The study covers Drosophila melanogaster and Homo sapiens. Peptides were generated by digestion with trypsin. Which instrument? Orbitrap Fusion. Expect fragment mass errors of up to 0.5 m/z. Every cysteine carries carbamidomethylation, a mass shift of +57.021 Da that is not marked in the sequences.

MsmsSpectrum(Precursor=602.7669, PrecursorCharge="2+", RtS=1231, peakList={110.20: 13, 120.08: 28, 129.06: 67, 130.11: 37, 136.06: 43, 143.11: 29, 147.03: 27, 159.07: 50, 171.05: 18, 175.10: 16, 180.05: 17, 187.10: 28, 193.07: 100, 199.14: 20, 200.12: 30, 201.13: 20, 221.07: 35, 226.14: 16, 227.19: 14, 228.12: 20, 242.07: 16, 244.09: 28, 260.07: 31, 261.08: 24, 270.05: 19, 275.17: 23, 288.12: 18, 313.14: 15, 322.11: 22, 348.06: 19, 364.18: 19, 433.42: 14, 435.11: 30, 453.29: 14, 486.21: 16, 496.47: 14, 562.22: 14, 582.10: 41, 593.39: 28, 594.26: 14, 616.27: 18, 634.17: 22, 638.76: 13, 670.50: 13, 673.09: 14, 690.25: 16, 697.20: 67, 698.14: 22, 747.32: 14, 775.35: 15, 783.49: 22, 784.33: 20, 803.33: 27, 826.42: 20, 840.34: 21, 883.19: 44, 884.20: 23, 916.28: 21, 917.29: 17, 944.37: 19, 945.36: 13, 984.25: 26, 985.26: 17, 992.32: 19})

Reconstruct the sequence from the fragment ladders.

In neutral form, the 2+ precursor at m/z 602.7669 has a mass of 1203.519 Da.

The y series is read from the C-terminus and starts from water plus a proton (19.018):
y1 147.03: +128.01 = K/Q
y3 348.06: +201.03 = a gap that could be N + S
y4 435.11: +87.05 = S
y5 582.10: +146.99 = F
y6 697.20: +115.10 = D
y7 883.19: +185.99 = W
y8 984.25: +101.06 = T
From the final y ion to the whole peptide (MH+): 220.28 = a gap that could be G + Y

Take a proton (1.007) as the start and read the b series from the N-terminus:
b2 221.07: +220.06 = a gap that could be G + Y
b3 322.11: +101.04 = T
b? 944.37: +622.26 = residues left unassigned
MH+ minus water minus the last b ion: 242.15 = a gap that could be E + L/I, or K/Q + N

Across the two ladders, b 944.37 to the complement of y 348.06: 86.90 = S
Across the two ladders, b 944.37 to the complement of y 147.03: 114.13 = N

So far the sequence reads [220.06 Da]TWDFSSN(K/Q), with masses in place of the unread parts.

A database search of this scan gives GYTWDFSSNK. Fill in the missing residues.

220.06: GY, 220.085 by calculation
Peptide mass: 1203.520 Da (calculated).

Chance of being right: 99%
Identified fragments:
- 147.03: y1
- 348.06: y3
- 435.11: y4
- 582.10: y5
- 697.20: y6
- 883.19: y7
- 984.25: y8
- 221.07: b2
- 322.11: b3
- 944.37: b8
- 129.06: y1-H2O
- 244.09: y2-NH3
- 193.07: a2
- 120.08: imm. F
- 136.06: imm. Y
- 159.07: imm. W
- 698.14: y6 M+1
- 884.20: y7 M+1
- 945.36: b8 M+1
- 985.26: y8 M+1